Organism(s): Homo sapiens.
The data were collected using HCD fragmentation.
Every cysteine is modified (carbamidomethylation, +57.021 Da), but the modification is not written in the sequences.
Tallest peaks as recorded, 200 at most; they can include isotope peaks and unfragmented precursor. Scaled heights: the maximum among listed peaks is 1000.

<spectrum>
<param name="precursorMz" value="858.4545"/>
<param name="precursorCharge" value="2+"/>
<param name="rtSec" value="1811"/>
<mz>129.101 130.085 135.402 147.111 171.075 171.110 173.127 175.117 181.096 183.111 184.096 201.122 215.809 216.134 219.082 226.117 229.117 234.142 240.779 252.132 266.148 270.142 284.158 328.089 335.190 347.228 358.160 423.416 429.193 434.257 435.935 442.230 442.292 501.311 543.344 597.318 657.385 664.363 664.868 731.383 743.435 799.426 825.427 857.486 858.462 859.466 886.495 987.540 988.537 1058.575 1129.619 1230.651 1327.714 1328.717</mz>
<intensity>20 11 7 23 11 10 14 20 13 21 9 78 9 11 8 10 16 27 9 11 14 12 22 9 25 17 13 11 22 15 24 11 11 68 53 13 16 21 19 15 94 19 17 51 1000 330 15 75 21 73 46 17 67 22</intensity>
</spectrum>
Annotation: y(1)+ +K at 147.11, y(2)+ +S at 234.14, y(3)+ +L at 347.23, y(5)+ +PV at 543.34, y(6)+ +N at 657.39, y(8)+ +TQ at 886.50, y(9)+ +T at 987.54, y(10)+ +A at 1058.58, y(11)+ +A at 1129.62, y(12)+ +T at 1230.65, y(13)+ +P at 1327.71, y(13)++ at 664.36, b(2)+ +VT at 201.12, y(1)-H2O+ at 129.10, y(1)-NH3+ at 130.09, y(2)-H2O+ at 216.13, b(2)-H2O+ at 183.11, b(3)-H2O+ at 284.16, a(2)+ at 173.13, PTA-H2O internal at 252.13, PTA internal at 270.14, y(13)++ 13C at 664.87, y(9)+ 13C at 988.54, y(13)+ 13C at 1328.72
Candidates, best first:
* VTTSPTAATTQNPVLSK 99%
Modifications: none
Elemental formula: C73H126N20O27
Calculated mass: 1714.9101 Da
Intensity explained: 27%
Backbone bonds with an ion: 12 of 16
Protein match: Ligand-dependent corepressor (LCOR, Q96JN0)
Protein's organism: Homo sapiens
Precursor neutral mass: 1714.894 Da
Residues whose order the peaks leave open: V1-T2, T3-S4, T10-Q11, P13-V14